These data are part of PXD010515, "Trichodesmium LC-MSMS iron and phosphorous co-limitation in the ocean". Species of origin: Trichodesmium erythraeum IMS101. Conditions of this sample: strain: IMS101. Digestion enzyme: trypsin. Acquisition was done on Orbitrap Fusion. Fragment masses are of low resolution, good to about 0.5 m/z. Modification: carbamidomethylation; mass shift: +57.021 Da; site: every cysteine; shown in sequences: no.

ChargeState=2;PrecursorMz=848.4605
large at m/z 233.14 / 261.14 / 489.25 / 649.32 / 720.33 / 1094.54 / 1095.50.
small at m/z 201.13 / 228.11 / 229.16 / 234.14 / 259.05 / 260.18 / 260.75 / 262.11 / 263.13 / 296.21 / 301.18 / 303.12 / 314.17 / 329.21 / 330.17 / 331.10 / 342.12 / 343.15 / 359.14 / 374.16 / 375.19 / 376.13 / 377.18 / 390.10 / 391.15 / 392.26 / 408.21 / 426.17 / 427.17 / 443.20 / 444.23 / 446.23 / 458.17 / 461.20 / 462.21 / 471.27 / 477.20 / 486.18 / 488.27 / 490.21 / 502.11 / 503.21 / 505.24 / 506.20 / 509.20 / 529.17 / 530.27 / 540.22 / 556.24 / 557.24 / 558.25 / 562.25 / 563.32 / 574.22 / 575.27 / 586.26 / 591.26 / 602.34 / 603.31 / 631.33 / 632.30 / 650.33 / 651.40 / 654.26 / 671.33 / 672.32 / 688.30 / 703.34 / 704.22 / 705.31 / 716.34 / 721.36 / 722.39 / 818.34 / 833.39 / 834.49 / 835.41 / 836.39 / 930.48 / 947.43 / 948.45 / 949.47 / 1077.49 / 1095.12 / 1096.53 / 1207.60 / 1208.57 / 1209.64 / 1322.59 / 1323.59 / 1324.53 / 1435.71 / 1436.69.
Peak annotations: 260.18 [y2+ +LK]; 391.15 [y3+ +M]; 505.24 [y4+ +N]; 562.25 [y5+ +G]; 649.32 [y6+ +S]; 720.33 [y7+ +A]; 833.39 [y8+ +L]; 947.43 [y9+ +N]; 1094.54 [y10+ +F]; 1207.60 [y11+ +I]; 1322.59 [y12+ +D]; 1435.71 [y13+ +L]; 261.14 [b2+ +FI]; 489.25 [b4+ +LD]; 602.34 [b5+ +I]; 1436.69 [b13+]; 488.27 [y4-NH3+]; 631.33 [y6-H2O+]; 703.34 [y7-NH3+]; 930.48 [y9-NH3+]; 1077.49 [y10-NH3+]; 471.27 [b4-H2O+]; 233.14 [a2+]; 461.20 [a4+]; 574.22 [a5+]; 490.21 [b4+ iso1]; 650.33 [y6+ iso1]; 948.45 [y9+ iso1]
Leading candidate: FILDIFNLASGNMLK, probability 99%
PTMs: none; Monoisotopic mass: 1694.9066 Da; Matched intensity: 50%; Bonds covered: 12 of 14; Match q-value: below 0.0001; Taxon: Trichodesmium erythraeum; Precursor neutral mass: 1694.906 Da; Residues the ladder does not order: F1-I2, L14-K15